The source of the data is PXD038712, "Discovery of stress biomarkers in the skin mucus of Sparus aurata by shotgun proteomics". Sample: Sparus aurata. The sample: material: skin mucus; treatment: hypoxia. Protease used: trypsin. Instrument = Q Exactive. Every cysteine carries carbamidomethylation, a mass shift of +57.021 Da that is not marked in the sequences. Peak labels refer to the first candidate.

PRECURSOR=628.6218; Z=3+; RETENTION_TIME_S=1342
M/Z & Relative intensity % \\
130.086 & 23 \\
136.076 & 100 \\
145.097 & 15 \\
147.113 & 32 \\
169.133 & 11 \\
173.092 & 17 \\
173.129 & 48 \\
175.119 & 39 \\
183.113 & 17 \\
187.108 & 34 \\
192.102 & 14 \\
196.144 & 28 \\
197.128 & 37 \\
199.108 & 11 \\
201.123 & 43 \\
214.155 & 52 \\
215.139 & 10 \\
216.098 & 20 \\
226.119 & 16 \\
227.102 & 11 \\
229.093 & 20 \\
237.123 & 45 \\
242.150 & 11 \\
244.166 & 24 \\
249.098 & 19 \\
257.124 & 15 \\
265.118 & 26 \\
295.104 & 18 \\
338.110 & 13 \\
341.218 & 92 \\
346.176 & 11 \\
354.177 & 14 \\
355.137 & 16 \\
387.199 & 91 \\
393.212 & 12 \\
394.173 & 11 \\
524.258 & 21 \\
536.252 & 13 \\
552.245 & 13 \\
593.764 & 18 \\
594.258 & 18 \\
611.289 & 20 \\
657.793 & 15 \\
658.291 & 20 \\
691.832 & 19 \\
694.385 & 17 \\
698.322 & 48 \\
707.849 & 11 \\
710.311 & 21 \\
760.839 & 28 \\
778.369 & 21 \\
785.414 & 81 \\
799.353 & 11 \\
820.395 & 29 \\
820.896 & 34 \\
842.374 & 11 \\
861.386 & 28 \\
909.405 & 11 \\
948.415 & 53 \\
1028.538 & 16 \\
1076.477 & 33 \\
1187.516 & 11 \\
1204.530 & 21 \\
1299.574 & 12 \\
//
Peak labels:
imm Y	136.08
a(2)	173.13
y(1)	175.12
b(2)-H2O	183.11
b(2)	201.12
internal-SQ	216.10
internal-TY-CO	237.12
internal-QQ	257.12
internal-TY	265.12
b(3)-H2O	346.18
y(3)	387.20
y(4)	524.26
y(10)-H2O++	593.76
y(5)-NH3	594.26
y(5)	611.29
y(11)-H2O++	657.79
y(11)-NH3++	658.29
y(6)	698.32
y(12)++	710.31
y(13)++	760.84
y(14)++	842.37
y(7)	861.39
y(8)	948.42
y(9)	1076.48
y(10)-NH3	1187.52
y(10)	1204.53
First choice: VTYTSQQQSYSSHPDR (99%)
Share of listed intensity explained: 49%
Protein's organism: Sparus aurata
Neutral mass: 1882.844 Da
Stretches of unproven order: V1-T2, S5-Q6, P14-D15